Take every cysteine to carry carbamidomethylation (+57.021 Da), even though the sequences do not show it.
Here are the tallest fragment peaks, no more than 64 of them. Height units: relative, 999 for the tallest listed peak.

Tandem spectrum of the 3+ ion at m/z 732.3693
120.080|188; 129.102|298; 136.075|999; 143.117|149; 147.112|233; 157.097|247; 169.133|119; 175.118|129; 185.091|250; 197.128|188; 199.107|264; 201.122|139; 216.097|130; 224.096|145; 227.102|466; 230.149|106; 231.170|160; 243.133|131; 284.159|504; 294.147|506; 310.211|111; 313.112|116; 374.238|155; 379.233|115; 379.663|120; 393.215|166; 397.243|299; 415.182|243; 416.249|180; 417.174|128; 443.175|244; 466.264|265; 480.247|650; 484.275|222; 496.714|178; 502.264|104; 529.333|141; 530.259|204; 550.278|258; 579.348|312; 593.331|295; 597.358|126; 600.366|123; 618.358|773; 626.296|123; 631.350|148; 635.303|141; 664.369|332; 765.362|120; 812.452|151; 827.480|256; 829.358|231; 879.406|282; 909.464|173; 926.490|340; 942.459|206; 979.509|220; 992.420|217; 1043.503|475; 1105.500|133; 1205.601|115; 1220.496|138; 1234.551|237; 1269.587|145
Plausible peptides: {"SPVLSISQNPETDYAISVM[Oxidation]K": 0.99}
PTMs: oxidation on M19 | Mass error: +1.5 ppm | Matched intensity: 66% | Cleavages seen: 15 of 19 | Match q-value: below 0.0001 | Protein: (thale cress) hypothetical protein (At2g36835, A0A178VTC0) | Position in protein: 29-48
What each peak is: y1 at 147.112, y2 at 294.147, y3 at 393.215, y4 at 480.247, y5 at 593.331, y6 at 664.369, y8 at 942.459, y9 at 1043.503, y11²⁺ at 635.303, b2 at 185.091, b3 at 284.159, b4 at 397.243, b5 at 484.275, b6 at 597.358, b8 at 812.452, b9 at 926.490, y1-H2O at 129.102, y2-CH4SO at 230.149, y4-CH4SO at 416.249, y5-CH4SO at 529.333, y6-CH4SO at 600.366, y9-CH4SO at 979.509, y11-CH4SO at 1205.601, y11-H2O²⁺ at 626.296, b4-H2O at 379.233, b5-H2O at 466.264, b6-H2O at 579.348, b9-NH3 at 909.464, a2 at 157.097, internal PV-CO at 169.133, internal PV at 197.128, internal PE-CO at 199.107, internal LS at 201.122, internal SQ at 216.097, internal PE at 227.102, internal PVL at 310.211, internal PETD at 443.175, Y immonium at 136.075

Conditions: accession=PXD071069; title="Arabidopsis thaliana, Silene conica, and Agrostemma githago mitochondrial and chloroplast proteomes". The sample: organism: Arabidopsis thaliana; strain: Col-0; material: purified chloroplasts from rosette leaves; time: about 9 weeks after sowing; medium: potting mix, short day (10 h light); extract: PreOmics iST lysis, S-trap tryptic digest. Enzyme used for proteolysis: trypsin. The instrument was Q Exactive HF, and the fragmentation method was HCD.